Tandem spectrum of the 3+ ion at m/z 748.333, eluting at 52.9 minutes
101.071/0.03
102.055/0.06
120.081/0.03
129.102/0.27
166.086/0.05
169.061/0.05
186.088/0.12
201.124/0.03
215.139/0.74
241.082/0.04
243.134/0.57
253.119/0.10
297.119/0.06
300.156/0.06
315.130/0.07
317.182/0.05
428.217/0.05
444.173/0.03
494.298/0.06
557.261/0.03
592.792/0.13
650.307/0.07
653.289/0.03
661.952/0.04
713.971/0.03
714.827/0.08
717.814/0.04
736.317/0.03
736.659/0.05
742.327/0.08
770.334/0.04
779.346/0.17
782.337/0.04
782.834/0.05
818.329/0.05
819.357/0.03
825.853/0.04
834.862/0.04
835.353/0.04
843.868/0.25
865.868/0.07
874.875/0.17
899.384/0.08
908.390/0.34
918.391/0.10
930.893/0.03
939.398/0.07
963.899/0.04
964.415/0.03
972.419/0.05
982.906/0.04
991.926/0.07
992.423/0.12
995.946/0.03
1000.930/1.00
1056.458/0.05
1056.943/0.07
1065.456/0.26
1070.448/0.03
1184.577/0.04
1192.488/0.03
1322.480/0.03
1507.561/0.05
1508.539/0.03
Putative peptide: LEGQEEEEDNRDSSMKLSF [0.99]
PTMs: none; Formula: C91H143N25O39S; Calculated mass: 2241.9696 Da; Matched intensity: 77%; Backbone bonds with an ion: 13 of 18; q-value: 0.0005; Protein match: Chromogranin-A (CHGA, P10645); Precursor neutral mass: 2241.977 Da; Order taken from the database: N10-M15
Peak annotations:
* 1000.930 = y17++
* 215.139 = a2+
* 243.134 = b2+
* 908.390 = y15++
* 1065.456 = y18++
* 843.868 = y14++
* 779.346 = y13++
* 592.792 = y10++
* 992.423 = y17-NH3++
* 186.088 = internal GQ
* 253.119 = y2+
* 714.827 = y12++
* 899.384 = y15-H2O++
* 742.327 = parent-H2O+++
* 991.926 = y17-H2O++
* 939.398 = b16++
* 1056.943 = y18-NH3++
* 650.307 = y11++
* 315.130 = internal EGQ
* 102.055 = imm E
* 494.298 = y4+
* 297.119 = internal EGQ-H2O
* 300.156 = b3+
* 428.217 = b4+
* 166.086 = y1+
* 972.419 = y16++
* 834.862 = y14-H2O++
* 963.899 = y16-NH3++
* 1184.577 = y10+
* 835.353 = y14-NH3++
* 557.261 = b5+
* 995.946 = b17++
* 101.071 = imm Q
* 201.124 = internal LS
* 120.081 = imm F
* 444.173 = internal EGQE

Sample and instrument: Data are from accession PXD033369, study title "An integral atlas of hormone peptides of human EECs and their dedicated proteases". Species: Homo sapiens. Which protease was used? None; the peptides were measured undigested. Instrument for these spectra: Orbitrap Exploris 480.